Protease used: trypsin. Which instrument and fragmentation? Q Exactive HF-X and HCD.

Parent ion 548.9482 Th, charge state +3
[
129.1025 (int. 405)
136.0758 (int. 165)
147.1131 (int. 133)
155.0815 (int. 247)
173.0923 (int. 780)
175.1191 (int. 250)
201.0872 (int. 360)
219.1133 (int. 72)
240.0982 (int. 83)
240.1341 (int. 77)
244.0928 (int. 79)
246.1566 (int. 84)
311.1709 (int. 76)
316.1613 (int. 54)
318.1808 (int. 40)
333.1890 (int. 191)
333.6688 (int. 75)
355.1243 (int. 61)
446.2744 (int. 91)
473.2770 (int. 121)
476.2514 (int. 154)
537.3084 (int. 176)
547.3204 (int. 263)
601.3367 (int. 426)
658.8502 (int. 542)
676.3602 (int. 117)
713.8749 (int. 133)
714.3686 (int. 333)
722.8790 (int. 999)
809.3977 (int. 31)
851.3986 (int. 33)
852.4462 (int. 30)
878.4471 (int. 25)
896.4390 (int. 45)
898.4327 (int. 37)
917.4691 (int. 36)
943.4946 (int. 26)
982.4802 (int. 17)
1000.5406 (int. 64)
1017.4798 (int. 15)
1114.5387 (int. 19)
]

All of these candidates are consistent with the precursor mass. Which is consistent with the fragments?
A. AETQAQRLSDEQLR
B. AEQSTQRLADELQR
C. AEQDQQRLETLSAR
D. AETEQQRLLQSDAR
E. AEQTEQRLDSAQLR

C: AEQDQQRLETLSAR.

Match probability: 99%
Interpreted peaks:
* 175.1191 = y1
* 246.1566 = y2
* 333.1890 = y3
* 446.2744 = y4
* 547.3204 = y5
* 676.3602 = y6
* 473.2770 = y8 2+
* 537.3084 = y9 2+
* 601.3367 = y10 2+
* 658.8502 = y11 2+
* 722.8790 = y12 2+
* 201.0872 = b2
* 316.1613 = y3-NH3
* 713.8749 = y12-H2O 2+
* 714.3686 = y12-NH3 2+
* 173.0923 = a2
* 244.0928 = int QD